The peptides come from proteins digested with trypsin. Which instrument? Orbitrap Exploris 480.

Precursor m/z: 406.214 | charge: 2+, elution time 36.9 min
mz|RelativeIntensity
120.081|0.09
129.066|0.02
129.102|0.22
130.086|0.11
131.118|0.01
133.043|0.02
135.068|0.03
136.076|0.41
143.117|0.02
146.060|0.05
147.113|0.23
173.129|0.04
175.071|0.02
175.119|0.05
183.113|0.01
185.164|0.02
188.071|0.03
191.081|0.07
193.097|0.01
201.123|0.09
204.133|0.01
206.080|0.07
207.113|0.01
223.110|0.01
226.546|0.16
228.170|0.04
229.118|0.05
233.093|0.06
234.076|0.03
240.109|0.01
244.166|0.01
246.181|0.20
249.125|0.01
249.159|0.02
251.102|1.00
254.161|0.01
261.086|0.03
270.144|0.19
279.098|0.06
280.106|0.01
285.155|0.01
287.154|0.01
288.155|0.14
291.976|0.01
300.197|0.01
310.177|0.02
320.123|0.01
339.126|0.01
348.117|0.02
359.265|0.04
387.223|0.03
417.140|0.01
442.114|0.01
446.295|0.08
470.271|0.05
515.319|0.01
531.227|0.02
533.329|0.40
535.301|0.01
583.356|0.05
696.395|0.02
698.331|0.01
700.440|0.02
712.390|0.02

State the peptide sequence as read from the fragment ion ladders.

Given a precursor m/z of 406.214 and a charge of 2+, the neutral mass equals 810.413 Da.

From the C-terminus, the y series, with water plus one proton (19.018) as its origin:
y1 147.113: +128.095 = K
y2 246.181: +99.068 = V
y3 359.265: +113.084 = L/I
y4 446.295: +87.030 = S
y5 533.329: +87.034 = S
y6 696.395: +163.066 = Y
The whole peptide (MH+) lies 115.03 above the last y ion, matching D

The sequence assigned to this spectrum is DYSSIVK, and its computed mass is 810.412 Da. The ladders do not distinguish L from I.

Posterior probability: 0.99
Ion assignments: a2 = 251.10; immonium Y = 136.08; y5 = 533.33; y1 = 147.11; y1-H2O = 129.10; y2 = 246.18; int SSI-H2O = 270.14; int SSI = 288.16; y1-NH3 = 130.09; int SI = 201.12; y4 = 446.30; b2 = 279.10; int SI-CO = 173.13; y3 = 359.27; y2-H2O = 228.17; int SSIV = 387.22; b2-H2O = 261.09; y6 = 696.40; int SS = 175.07; b3-H2O = 348.12; int SI-H2O = 183.11; y5-H2O = 515.32